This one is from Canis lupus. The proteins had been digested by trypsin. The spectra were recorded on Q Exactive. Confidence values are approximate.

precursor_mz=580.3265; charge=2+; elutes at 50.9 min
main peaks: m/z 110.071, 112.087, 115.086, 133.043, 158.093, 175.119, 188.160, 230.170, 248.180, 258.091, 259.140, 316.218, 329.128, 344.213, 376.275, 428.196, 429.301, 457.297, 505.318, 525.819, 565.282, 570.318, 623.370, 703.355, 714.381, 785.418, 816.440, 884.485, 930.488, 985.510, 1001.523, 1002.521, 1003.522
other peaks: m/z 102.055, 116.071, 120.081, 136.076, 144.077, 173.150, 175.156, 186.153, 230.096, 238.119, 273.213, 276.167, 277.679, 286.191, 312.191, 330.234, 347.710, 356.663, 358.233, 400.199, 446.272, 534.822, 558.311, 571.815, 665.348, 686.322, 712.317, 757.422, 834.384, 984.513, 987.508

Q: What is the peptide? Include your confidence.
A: [+229.1629]-NIPC[+57.0215]AVTR
Certainty: 99%
Close rivals: none

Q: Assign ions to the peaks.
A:
ion	m/z
R-NH3 immonium	112.087
C(cam) immonium	133.043
y1-NH3	158.093
y1	175.119
whole tag	230.170
y2-NH3	259.140
y2	276.167
a1	316.218
PC[+57.0215]A internal	329.128
b1	344.213
PC[+57.0215]AV internal	428.196
a2	429.301
y4	446.272
b2	457.297
p-NH3++	571.815
y6-NH3	686.322
y6	703.355
b4	714.381
a5	757.422
b5	785.418
y7	816.440
b6	884.485

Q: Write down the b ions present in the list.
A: b1, b2, b4, b5 and b6.

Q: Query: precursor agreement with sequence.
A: The calculated m/z is 580.3264, so the error is +0.2 ppm.

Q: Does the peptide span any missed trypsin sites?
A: The peptide contains none.

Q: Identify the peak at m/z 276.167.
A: m/z 276.167 is identified as y2, representing the last 2 residues (TR), charge 1+.